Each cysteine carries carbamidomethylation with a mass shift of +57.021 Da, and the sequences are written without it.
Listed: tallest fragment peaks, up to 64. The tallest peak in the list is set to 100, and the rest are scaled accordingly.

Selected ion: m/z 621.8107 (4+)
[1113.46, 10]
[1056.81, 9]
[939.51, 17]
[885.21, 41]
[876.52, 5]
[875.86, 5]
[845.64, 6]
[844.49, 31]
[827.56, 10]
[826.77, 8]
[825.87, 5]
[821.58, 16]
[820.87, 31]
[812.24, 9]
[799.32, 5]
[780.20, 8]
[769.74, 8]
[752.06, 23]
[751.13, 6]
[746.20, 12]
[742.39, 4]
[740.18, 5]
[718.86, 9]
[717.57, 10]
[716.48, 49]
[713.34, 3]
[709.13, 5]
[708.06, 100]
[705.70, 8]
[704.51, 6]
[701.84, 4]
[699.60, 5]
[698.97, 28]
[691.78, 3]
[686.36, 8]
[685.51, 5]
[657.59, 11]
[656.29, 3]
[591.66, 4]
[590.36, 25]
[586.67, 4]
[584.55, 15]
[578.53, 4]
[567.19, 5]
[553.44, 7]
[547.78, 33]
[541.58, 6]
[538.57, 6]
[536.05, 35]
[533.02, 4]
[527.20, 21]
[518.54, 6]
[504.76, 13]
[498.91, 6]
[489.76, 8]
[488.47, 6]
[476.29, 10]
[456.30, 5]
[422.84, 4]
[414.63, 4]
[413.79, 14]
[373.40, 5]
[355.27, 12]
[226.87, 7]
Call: ACVVHGSDLKDMTPEQLDDILK (very strong, 99%)
Mods: only the fixed ones | Calculated monoisotopic mass: 2483.2036 Da | Backbone bonds with an ion: 13 of 21 | From protein: Sodium/potassium-transporting ATPase subunit alpha-1 (ATP1A1, Q08DA1) | Position in protein: 660-681 | Observed mass: 2483.214 Da | Residues whose order the peaks leave open: A1-C2, V4-H5, G6-D8, K10-M12, L17-D18, L21-K22
Fragment ions: 355.27 (y3-H2O); 373.40 (y3); 413.79 (b8++); 422.84 (y7++); 488.47 (y4); 504.76 (b14+++); 536.05 (y9++); 547.78 (b15+++); 567.19 (b5); 590.36 (b16+++); 657.59 (b12++); 698.97 (b13-H2O++ or b19-H2O+++); 708.06 (b13++); 716.48 (y6); 717.57 (y6 iso1); 718.86 (y19+++); 752.06 (y20+++); 820.87 (b15++); 827.56 (y7-NH3); 844.49 (y7); 845.64 (y7 iso1); 885.21 (b16++); 939.51 (b9); 1056.81 (b19++); 1113.46 (b20++)

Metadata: Sample source (organism): Bos taurus. Recorded for this sample: material: brain cortex; health: healthy; treatment: aged (16-24 years). Cleavage enzyme: trypsin. Fragmentation was carried out by CID, with LTQ Orbitrap as the instrument. Fragments were measured at unit resolution, so match them within 0.5 m/z.